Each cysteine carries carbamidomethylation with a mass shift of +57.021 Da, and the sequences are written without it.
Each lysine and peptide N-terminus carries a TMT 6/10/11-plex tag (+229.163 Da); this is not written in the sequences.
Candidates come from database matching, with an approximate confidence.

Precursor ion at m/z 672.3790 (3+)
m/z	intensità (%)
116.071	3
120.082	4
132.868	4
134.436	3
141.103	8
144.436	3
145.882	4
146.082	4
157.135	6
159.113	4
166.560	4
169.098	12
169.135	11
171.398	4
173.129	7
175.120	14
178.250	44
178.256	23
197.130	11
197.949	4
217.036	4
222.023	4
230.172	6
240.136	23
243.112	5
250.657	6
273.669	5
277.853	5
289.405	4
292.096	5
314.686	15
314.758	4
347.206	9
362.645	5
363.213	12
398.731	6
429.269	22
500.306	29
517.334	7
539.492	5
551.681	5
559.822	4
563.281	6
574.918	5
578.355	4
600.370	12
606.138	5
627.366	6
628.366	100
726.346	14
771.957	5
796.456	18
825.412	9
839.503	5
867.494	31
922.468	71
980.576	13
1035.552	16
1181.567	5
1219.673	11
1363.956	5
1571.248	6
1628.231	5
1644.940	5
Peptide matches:
- AGAAQPAAILPVYSETAR, confident, 99%
Formula: C87[13C]4H148N23[15N]O27
Theoretical neutral mass: 2014.1050 Da
Precursor error: +5.0 ppm
Explained intensity: 62%
Bonds covered: 12 of 17
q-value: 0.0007
Source protein: ATP-dependent DNA helicase RecG (Dhaf_3834, B8FS62)
Organism: Desulfitobacterium hafniense
Measured neutral mass: 2014.115 Da
Peak assignments:
m/z 628.37: b(5)
m/z 922.47: y(8)
m/z 867.49: b(8)
m/z 500.31: b(4)
m/z 240.14: int PAA
m/z 429.27: b(3)
m/z 796.46: b(7)
m/z 1035.55: y(9)
m/z 726.35: y(6)
m/z 175.12: y(1)
m/z 980.58: b(9)
m/z 169.10: int PA
m/z 600.37: a(5)
m/z 197.13: int PV
m/z 169.14: int PV-28
m/z 1219.67: y(11)
m/z 347.21: y(3)
m/z 825.41: y(7)
m/z 141.10: int PA-28
m/z 563.28: y(5)
m/z 230.17: tag ion
m/z 839.50: a(8)

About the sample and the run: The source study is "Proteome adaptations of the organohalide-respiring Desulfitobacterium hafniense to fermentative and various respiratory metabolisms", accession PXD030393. Sample organism: Desulfitobacterium hafniense DCB-2. Recorded for this sample: strain: DCB-2; material: cells; extract: OFF-Gel peptide fraction; fraction: 08. The proteins were cleaved with trypsin. Mass spectrometer: Orbitrap Fusion Lumos. Fragmentation method: HCD.